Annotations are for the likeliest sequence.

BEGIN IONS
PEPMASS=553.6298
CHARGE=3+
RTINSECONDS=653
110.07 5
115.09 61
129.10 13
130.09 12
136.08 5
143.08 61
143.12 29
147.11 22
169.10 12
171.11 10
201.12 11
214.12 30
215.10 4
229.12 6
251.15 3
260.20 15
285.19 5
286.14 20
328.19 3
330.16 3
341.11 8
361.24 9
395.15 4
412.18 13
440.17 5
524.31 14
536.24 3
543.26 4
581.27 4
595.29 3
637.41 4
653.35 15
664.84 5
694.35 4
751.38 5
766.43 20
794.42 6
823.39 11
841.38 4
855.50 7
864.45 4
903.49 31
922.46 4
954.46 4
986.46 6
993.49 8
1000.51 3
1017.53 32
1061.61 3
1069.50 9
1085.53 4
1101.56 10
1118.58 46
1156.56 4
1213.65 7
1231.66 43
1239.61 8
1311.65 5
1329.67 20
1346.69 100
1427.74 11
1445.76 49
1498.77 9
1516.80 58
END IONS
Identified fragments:
  147.11 y1+
  260.20 y2+
  361.24 y3+
  524.31 y4+
  653.35 y5+
  766.43 y6+
  903.49 y7+
  1017.53 y8+
  1118.58 y9+
  1231.66 y10+
  1346.69 y11+
  1445.76 y12+
  1516.80 y13+
  794.42 y14++
  143.08 b2+
  214.12 b3+
  129.10 y1-H2O+
  130.09 y1-NH3+
  1000.51 y8-NH3+
  1101.56 y9-NH3+
  1213.65 y10-H2O+
  1329.67 y11-NH3+
  664.84 y11-H2O++
  1427.74 y12-H2O+
  115.09 a2+
  143.12 internal-AV-CO
  171.11 internal-AV
  201.12 internal-DL-CO
  215.10 internal-VD
  229.12 internal-DL
  251.15 internal-HL
  286.14 internal-AVD
  328.19 internal-VDL
  330.16 internal-DLT
  110.07 Imm-H
  136.08 Imm-Y
Best hit: AAAVDLTNHLEYTLK 99%
Molecular formula: C74H119N19O24
Monoisotopic mass: 1657.8675 Da
Precursor error: +0.0 ppm
Matched intensity: 83%
Bonds covered: 14 of 14
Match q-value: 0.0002
Precursor neutral mass: 1657.868 Da

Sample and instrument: The study provides deep-scale proteomes of cell lines used in SARS-CoV-2 research (Calu-3, Caco-2, ACE2-transfected A549 and Vero E6) and follows proteome changes in Vero E6 cells on viral infection. It also builds spectral libraries for DIA and PRM assays of SARS-CoV-2 proteins. The digest was prepared with trypsin. Acquisition was done on Orbitrap Fusion Lumos.